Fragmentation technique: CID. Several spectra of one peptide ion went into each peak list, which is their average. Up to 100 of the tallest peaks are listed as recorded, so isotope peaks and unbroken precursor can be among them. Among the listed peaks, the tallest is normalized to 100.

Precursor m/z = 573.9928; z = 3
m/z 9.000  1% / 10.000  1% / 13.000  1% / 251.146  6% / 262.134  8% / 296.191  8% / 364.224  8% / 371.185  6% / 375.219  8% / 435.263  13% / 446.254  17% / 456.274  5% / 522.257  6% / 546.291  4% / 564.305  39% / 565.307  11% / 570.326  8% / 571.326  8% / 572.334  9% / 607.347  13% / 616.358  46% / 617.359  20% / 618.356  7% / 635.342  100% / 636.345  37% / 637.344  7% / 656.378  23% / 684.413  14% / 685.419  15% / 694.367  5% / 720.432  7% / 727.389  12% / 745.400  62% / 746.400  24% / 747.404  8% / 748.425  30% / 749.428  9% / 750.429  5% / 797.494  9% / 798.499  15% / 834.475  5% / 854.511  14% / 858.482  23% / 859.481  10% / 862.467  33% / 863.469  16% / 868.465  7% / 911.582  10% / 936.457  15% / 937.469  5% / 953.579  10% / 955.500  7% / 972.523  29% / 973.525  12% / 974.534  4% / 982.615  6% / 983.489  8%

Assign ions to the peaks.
[(262.134, "y2 +DK"), (375.219, "y3 +L"), (446.254, "y4 +A"), (616.358, "y6 +GL"), (745.400, "y7 +E"), (858.482, "y8 +I"), (972.523, "y9 +N"), (251.146, "b2 +HI"), (435.263, "b4 +LA"), (564.305, "b5 +E"), (635.342, "b6 +A"), (748.425, "b7 +I"), (862.467, "b8 +N"), (727.389, "y7-H2O"), (955.500, "y9-NH3"), (546.291, "b5-H2O"), (607.347, "a6"), (720.432, "a7"), (834.475, "a8"), (371.185, "int(EGLA)"), (565.307, "b5 isotope"), (617.359, "y6 isotope"), (618.356, "y6 2nd isotope"), (636.345, "b6 isotope"), (637.344, "b6 2nd isotope"), (746.400, "y7 isotope"), (747.404, "y7 2nd isotope"), (749.428, "b7 isotope"), (750.429, "b7 2nd isotope"), (859.481, "y8 isotope"), (863.469, "b8 isotope"), (973.525, "y9 isotope"), (974.534, "y9 2nd isotope")]

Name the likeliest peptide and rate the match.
{"HILAEAINIEGLALDK": "near certain, 99%"}

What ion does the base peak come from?
That peak, m/z 635.342, is b6: the first 6 residues (HILAEA), charge 1+.